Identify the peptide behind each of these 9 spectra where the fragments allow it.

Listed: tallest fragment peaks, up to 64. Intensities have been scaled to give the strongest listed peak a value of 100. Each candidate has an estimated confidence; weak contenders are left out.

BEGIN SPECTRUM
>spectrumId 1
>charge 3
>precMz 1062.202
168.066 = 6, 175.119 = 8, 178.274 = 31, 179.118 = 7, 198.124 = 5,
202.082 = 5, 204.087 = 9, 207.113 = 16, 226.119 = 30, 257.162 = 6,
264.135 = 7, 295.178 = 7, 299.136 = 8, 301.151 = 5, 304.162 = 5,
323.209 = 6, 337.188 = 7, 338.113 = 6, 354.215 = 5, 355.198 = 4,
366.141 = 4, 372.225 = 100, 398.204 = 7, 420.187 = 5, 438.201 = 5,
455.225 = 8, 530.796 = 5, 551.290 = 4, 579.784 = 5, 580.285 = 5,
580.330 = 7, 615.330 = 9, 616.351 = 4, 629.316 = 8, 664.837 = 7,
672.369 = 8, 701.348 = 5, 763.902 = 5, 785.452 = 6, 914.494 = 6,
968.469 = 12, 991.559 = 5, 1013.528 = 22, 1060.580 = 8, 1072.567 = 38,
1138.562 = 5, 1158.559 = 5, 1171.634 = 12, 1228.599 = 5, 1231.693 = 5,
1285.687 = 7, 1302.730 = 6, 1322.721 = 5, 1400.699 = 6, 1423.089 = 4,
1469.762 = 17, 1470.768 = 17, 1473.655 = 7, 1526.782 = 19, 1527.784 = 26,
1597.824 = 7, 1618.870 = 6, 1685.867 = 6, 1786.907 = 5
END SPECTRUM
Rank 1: IGS(ph)PPKTPVSNVAATSAGPSNVGTELNSVPQK (0.98)
Chemical formula: C133H223N38O50P
Theoretical neutral mass: 3183.5813 Da
Bonds covered: 14 of 31
Matched peaks: 198.124 = int PQ-CO; 202.082 = int SN; 226.119 = int PQ; 257.162 = y2-H2O; 299.136 = int PSN; 301.151 = int VSN; 323.209 = int PPK; 337.188 = b4-H3PO4; 338.113 = b3; 354.215 = y3-H2O; 355.198 = y3-NH3; 372.225 = y3; 398.204 = int PVSN; 455.225 = int PSNVG; 530.796 = b11-H3PO4++; 579.784 = b11++; 580.285 = b11++ iso1; 580.330 = b12-H3PO4++; 629.316 = b12++; 664.837 = b13++; 672.369 = y6; 763.902 = y15++; 785.452 = y7; 914.494 = y8; 1060.580 = b11-H3PO4; 1072.567 = y10; 1158.559 = b11; 1171.634 = y11; 1285.687 = y12; 1469.762 = y14; 1470.768 = b31-H3PO4++; 1526.782 = y15; 1527.784 = y15 iso1; 1597.824 = y16

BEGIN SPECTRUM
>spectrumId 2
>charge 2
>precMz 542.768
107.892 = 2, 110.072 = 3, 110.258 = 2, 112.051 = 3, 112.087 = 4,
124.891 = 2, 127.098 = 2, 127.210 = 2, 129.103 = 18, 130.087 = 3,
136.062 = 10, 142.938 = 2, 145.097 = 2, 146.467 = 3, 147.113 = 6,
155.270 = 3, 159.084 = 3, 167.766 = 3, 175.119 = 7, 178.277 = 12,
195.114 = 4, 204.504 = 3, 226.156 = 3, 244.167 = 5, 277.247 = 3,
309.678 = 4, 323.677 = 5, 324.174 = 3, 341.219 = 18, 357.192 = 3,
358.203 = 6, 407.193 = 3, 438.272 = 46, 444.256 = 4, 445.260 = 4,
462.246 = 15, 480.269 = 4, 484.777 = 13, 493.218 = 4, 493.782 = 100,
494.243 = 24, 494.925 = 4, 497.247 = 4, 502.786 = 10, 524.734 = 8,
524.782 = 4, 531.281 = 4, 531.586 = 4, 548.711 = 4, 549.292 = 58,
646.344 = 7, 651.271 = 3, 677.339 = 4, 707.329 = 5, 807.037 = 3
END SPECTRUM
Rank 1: RVSHS(ph)PPPK (0.98)
Chemical formula: C44H74N15O15P
Theoretical neutral mass: 1083.5226 Da
Bonds covered: 5 of 8
Matched peaks: 110.072 = imm(H); 112.087 = imm(R-NH3); 129.103 = y1-H2O; 130.087 = y1-NH3; 147.113 = y1; 195.114 = int PP; 226.156 = y2-H2O; 244.167 = y2; 323.677 = b6-H3PO4++; 324.174 = b6-H3PO4++ iso1; 341.219 = y3; 438.272 = y4; 480.269 = b4; 493.782 = parent-H3PO4++; 549.292 = b5-H3PO4; 646.344 = b6-H3PO4

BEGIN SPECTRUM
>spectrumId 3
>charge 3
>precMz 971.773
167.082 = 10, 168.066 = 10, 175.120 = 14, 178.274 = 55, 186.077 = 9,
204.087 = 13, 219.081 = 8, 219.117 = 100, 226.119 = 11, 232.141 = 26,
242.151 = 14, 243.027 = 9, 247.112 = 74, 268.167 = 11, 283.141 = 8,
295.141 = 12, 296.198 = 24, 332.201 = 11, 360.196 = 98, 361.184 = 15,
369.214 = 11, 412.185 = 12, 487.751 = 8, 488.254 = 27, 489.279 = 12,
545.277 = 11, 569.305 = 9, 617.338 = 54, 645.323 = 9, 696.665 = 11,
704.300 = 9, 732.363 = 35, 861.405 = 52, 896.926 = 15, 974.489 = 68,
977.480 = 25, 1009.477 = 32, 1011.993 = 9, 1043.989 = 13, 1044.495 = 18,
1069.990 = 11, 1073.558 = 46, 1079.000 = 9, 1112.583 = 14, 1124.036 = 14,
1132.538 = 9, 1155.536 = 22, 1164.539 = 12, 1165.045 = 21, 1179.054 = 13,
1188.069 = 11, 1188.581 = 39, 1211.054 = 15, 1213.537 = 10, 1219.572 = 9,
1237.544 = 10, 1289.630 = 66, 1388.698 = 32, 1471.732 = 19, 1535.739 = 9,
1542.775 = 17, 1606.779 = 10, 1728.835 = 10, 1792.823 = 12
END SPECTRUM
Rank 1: M(ox)VIQGPSS(ph)PQGEAM(ox)VTDVLEDQKEGR (0.95)
Chemical formula: C116H194N33O48PS2
Theoretical neutral mass: 2912.2933 Da
Bonds covered: 20 of 25
Matched peaks: 175.120 = y1; 219.081 = int AM(ox); 219.117 = a2; 226.119 = int PQ; 232.141 = y2; 242.151 = int IQ; 247.112 = b2; 283.141 = int QGP; 296.198 = b3-CH4SO; 332.201 = a3; 360.196 = b3; 361.184 = y3; 412.185 = int PQGE; 487.751 = y8++; 488.254 = b4; 489.279 = y4; 545.277 = b5; 617.338 = y5; 645.323 = y11++; 732.363 = y6; 861.405 = y7; 896.926 = y16++; 974.489 = y8; 977.480 = y18-CH4SO++; 1009.477 = y18++; 1043.989 = y19-H3PO4++; 1044.495 = y19-H3PO4++ iso1; 1073.558 = y9; 1164.539 = y22-H3PO4++; 1165.045 = y22-H3PO4++ iso1; 1188.581 = y10; 1213.537 = y22++; 1289.630 = y11; 1388.698 = y12; 1471.732 = y13-CH4SO; 1535.739 = y13; 1542.775 = y14-CH4SO; 1606.779 = y14; 1728.835 = y16-CH4SO; 1792.823 = y16

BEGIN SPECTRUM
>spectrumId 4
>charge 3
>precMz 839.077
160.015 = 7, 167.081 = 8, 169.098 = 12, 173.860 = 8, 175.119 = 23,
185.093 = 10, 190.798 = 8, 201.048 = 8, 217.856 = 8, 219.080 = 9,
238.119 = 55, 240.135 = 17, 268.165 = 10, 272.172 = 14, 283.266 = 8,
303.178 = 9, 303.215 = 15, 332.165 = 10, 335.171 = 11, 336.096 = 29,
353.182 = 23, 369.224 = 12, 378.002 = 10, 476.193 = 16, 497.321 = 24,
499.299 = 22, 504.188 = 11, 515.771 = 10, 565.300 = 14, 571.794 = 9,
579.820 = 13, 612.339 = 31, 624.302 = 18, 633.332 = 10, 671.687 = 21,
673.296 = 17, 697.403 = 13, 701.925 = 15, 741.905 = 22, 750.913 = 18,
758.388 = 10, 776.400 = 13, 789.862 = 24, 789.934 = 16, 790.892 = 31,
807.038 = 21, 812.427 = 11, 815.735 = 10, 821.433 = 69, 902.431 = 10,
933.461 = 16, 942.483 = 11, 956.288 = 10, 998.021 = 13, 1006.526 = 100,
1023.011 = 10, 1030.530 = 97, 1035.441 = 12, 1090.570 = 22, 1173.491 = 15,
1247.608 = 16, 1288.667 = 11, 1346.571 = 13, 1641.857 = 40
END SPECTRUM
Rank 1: no confident match

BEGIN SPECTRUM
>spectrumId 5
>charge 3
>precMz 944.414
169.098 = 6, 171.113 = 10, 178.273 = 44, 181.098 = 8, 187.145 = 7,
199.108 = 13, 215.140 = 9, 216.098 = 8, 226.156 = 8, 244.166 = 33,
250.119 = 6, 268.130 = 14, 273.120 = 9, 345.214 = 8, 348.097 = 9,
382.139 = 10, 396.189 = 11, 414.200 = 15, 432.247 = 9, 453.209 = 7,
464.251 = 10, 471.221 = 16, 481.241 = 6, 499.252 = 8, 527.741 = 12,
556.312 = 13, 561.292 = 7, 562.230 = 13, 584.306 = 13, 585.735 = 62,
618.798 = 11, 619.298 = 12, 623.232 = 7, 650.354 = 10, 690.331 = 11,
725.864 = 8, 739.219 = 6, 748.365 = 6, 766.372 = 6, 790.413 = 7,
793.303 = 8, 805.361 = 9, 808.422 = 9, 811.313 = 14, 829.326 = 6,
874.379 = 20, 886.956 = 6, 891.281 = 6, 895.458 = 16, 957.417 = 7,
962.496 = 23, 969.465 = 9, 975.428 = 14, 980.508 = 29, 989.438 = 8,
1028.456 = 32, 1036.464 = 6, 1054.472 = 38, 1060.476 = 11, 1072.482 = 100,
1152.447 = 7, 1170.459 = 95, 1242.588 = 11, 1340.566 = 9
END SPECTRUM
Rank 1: TLS(ph)PTPASATAPTSQGIPTS(ph)DEESTPK (0.85)
Chemical formula: C112H185N29O52P2
Theoretical neutral mass: 2830.2199 Da
Bonds covered: 10 of 26
Matched peaks: 169.098 = int PA; 171.113 = int GI; 181.098 = int PT-H2O; 187.145 = a2; 199.108 = int PT; 215.140 = b2; 216.098 = int SQ; 226.156 = y2-H2O; 244.166 = y2; 273.120 = int SQG; 345.214 = y3; 382.139 = b3; 414.200 = int PTSQ; 432.247 = y4; 471.221 = int PTSQG; 499.252 = int PASATA; 561.292 = y5; 562.230 = b5-H2O; 584.306 = int PTSQGI; 585.735 = y10++; 650.354 = b7-H3PO4; 690.331 = y6; 739.219 = int PTS(ph)DEE; 805.361 = y7; 808.422 = b9-H3PO4; 874.379 = y8-H3PO4; 975.428 = y9-H3PO4; 980.508 = b11-H3PO4; 989.438 = b10-H2O; 1060.476 = b11-H2O; 1072.482 = y10-H3PO4; 1152.447 = y10-H2O; 1170.459 = y10; 1242.588 = y12-H3PO4; 1340.566 = y12

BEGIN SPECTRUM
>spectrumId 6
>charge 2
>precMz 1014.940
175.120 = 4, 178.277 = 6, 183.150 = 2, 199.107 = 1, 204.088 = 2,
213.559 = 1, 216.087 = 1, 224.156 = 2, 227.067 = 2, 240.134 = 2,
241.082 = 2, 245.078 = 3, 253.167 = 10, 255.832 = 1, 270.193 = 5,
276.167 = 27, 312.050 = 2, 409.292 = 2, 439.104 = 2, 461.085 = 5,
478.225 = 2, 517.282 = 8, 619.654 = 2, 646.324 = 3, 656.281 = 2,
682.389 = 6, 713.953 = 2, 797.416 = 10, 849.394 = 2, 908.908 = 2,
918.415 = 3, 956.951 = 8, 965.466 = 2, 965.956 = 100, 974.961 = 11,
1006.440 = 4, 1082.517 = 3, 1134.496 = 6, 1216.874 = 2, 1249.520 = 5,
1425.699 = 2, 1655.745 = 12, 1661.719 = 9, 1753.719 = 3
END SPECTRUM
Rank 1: LRPISDDSES(ph)IEESDTR (0.85) or LRPISDDS(ph)ESIEESDTR (0.15)
The site of the modification is ambiguous.
Chemical formula: C78H130N23O38P
Theoretical neutral mass: 2027.8685 Da
Bonds covered: 7 of 16
Matched peaks (top candidate): 175.120 = y1; 253.167 = b2-NH3; 270.193 = b2; 276.167 = y2; 478.225 = y4; 682.389 = b6; 797.416 = b7; 849.394 = y7; 918.415 = y8-H3PO4; 965.956 = parent-H3PO4++; 1082.517 = b10-H3PO4; 1134.496 = y10-H3PO4; 1249.520 = y11-H3PO4; 1655.745 = b15-H3PO4; 1661.719 = y15-H3PO4; 1753.719 = b15

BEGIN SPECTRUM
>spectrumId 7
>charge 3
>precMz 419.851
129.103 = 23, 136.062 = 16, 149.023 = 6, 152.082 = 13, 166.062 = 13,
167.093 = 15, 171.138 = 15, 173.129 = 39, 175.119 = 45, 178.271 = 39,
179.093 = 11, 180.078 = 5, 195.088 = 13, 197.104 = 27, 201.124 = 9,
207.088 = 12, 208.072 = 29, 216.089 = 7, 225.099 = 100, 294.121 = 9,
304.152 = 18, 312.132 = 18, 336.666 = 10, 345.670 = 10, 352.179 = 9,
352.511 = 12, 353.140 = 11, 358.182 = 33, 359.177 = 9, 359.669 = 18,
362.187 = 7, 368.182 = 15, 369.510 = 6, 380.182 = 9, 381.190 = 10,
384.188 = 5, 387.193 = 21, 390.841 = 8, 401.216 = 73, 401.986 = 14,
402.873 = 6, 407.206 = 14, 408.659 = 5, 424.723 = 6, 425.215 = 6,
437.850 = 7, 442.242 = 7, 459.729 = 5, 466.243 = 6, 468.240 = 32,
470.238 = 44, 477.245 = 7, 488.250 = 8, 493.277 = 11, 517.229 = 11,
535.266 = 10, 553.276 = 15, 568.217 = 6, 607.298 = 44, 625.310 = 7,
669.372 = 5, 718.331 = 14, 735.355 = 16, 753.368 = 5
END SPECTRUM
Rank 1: no reliable match

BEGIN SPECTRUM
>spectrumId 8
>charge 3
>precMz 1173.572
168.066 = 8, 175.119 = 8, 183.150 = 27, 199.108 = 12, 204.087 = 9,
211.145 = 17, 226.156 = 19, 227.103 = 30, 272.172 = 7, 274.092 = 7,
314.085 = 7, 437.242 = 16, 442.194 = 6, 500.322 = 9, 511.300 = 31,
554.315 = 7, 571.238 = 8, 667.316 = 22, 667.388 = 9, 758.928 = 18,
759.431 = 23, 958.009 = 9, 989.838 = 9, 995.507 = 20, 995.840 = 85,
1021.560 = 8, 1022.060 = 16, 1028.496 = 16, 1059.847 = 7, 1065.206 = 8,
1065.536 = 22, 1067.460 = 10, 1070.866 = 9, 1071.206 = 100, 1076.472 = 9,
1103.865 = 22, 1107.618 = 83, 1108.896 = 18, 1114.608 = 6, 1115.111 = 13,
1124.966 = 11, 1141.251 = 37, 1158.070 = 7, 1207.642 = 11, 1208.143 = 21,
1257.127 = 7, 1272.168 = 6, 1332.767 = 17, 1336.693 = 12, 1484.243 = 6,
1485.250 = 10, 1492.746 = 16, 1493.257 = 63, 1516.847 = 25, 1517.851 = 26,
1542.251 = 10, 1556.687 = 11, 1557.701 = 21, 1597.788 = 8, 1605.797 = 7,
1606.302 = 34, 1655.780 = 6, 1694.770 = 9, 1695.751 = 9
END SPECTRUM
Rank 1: unidentified

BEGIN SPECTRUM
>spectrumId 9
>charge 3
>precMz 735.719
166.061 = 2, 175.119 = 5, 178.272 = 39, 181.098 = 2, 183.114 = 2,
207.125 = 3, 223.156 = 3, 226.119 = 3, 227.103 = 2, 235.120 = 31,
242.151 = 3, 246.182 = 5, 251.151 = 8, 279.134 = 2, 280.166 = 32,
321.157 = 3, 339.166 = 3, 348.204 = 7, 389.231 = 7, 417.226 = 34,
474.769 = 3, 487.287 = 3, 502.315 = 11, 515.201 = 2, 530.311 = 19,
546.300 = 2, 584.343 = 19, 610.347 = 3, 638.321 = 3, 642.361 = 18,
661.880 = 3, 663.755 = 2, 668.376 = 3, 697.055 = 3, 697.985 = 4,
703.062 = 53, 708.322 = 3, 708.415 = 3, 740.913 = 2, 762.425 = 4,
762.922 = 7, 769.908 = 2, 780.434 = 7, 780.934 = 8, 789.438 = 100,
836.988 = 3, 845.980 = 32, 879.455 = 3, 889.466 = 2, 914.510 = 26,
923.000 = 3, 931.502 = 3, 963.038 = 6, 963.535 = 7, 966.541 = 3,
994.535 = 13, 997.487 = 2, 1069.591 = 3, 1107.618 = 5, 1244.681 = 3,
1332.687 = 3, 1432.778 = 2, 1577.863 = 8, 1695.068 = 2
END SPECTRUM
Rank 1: S(ph)LPHLPGTPRPTSSLPPGSVK (0.99)
Chemical formula: C95H158N27O31P
Theoretical neutral mass: 2204.1355 Da
Bonds covered: 10 of 20
Matched peaks: 183.114 = b2-H3PO4; 207.125 = int PH-CO; 223.156 = int HL-CO; 235.120 = int PH; 246.182 = y2; 251.151 = int HL; 280.166 = b3-H3PO4; 339.166 = int PPGS; 348.204 = int LPH; 417.226 = b4-H3PO4; 487.287 = y5; 515.201 = b4; 530.311 = b5-H3PO4; 584.343 = y6; 642.361 = y19+++; 661.880 = y13++; 703.062 = parent-H3PO4+++; 740.913 = y15++; 762.425 = b15-H3PO4++; 762.922 = b15-H3PO4++ iso1; 780.434 = y16-H2O++; 780.934 = y16-NH3++; 789.438 = y16++; 845.980 = y17++; 914.510 = y18++; 931.502 = b19-H3PO4++; 963.038 = y19++; 963.535 = y19++ iso1; 1069.591 = y11; 1577.863 = y16

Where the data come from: Organisms in this study: Saccharomyces cerevisiae and Homo sapiens. The experiment used Orbitrap Fusion Lumos as its mass spectrometer.